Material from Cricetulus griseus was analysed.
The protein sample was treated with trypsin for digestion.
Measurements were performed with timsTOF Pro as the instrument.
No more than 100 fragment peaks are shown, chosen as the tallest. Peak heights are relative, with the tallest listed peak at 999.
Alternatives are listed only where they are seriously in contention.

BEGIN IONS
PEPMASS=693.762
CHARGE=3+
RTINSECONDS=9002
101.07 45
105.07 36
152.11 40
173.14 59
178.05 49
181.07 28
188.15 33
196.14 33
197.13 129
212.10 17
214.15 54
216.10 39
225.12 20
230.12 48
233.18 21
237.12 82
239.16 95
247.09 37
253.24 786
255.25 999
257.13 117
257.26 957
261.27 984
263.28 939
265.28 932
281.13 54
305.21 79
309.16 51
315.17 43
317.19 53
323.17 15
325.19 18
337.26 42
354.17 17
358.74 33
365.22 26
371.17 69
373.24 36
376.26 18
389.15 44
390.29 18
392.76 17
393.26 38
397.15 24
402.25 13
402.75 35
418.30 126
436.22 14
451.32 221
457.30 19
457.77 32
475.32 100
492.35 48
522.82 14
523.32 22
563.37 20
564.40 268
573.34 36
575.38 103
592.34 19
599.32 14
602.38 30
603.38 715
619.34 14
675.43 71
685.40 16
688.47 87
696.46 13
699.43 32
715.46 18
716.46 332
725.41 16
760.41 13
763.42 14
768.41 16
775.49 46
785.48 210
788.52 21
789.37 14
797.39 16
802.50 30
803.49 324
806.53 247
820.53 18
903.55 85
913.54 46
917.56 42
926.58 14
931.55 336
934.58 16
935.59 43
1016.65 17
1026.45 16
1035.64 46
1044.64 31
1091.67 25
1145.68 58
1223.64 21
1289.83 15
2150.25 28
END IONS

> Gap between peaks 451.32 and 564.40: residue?
The residue matching the gap of 113.08 is leucine or isoleucine (L/I), residue mass 113.08.

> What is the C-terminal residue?
That is lysine (K).

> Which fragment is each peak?
  451.32 y(1)+ +K(tmtpro)
  564.40 y(2)+ +L
  806.53 y(4)+ +LE
  934.58 y(5)+ +Q
  1035.64 y(6)+ +T
  418.30 b(1)+ +(tmtpro)-I
  475.32 b(2)+ +G
  603.38 b(3)+ +Q
  716.46 b(4)+ +L
  803.49 b(5)+ +S
  931.55 b(6)+ +Q
  1044.64 b(7)+ +L
  1145.68 b(8)+ +T
  675.43 y(3)-H2O+
  788.52 y(4)-H2O+
  917.56 y(5)-NH3+
  699.43 b(4)-NH3+
  785.48 b(5)-H2O+
  913.54 b(6)-H2O+
  575.38 a(3)+
  688.47 a(4)+
  1016.65 a(7)+
  305.21 cleaved tag

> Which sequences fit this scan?
1. (tmtpro)-IGQLSQLTQLELK(tmtpro) 99%

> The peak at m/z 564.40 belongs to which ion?
m/z 564.40: y(2)+, the last 2 residues (LK), charge 1+.

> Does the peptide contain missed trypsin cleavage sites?
None.

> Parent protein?
Volume-regulated anion channel subunit LRRC8D (Lrrc8d, A0A061HWP9), residues 791 to 803.